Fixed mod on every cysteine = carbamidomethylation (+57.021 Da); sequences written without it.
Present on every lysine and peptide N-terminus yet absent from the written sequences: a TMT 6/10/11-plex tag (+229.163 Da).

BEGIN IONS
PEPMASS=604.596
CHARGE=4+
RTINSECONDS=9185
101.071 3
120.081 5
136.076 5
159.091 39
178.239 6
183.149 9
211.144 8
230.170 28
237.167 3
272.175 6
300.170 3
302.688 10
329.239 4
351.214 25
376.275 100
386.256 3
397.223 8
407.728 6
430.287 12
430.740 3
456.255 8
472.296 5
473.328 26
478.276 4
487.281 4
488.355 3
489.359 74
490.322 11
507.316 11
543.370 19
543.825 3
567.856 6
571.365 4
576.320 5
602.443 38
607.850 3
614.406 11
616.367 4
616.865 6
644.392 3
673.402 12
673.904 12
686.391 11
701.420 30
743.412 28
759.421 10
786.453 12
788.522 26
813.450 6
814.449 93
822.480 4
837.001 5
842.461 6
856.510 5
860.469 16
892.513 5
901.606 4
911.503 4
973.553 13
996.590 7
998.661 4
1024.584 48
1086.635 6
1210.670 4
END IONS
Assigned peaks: y_1 +K = 376.28, y_2 +M = 507.32, y_3++ +P = 302.69, y_4 +P = 701.42, y_4++ = 351.21, b_2 +IF = 490.32, b_4 +PG = 644.39, b_5 +D = 759.42, b_6 +T = 860.47, b_7 +I = 973.55, b_8 +L = 1086.64, b_6-H2O = 842.46, imm F = 120.08, tag ion = 230.17
Proposed peptide: IFPGDTILETGEVIPPMK
Certainty: 99%
Molecular formula: C106[13C]8H185N21[15N]2O31S | Intensity explained: 30% | Bonds covered: 10 of 17 | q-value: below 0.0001

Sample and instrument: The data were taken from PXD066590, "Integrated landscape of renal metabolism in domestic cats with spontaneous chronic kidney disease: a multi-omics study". Derived from Felis catus. The study profiles metabolic reprogramming in the kidneys of domestic cats with spontaneous chronic kidney disease, comparing healthy controls, early-stage (IRIS 1/2) and late-stage (IRIS 3/4) CKD. Renal cortex and medulla proteomes were measured with TMT 6-plex multiplexing, with pooled reference channels in every set, alongside serum metabolomics and tissue RNA-seq. Sample conditions: material: kidney medulla. Peptides were produced with trypsin as the protease. Analysis was carried out on Orbitrap Fusion Lumos.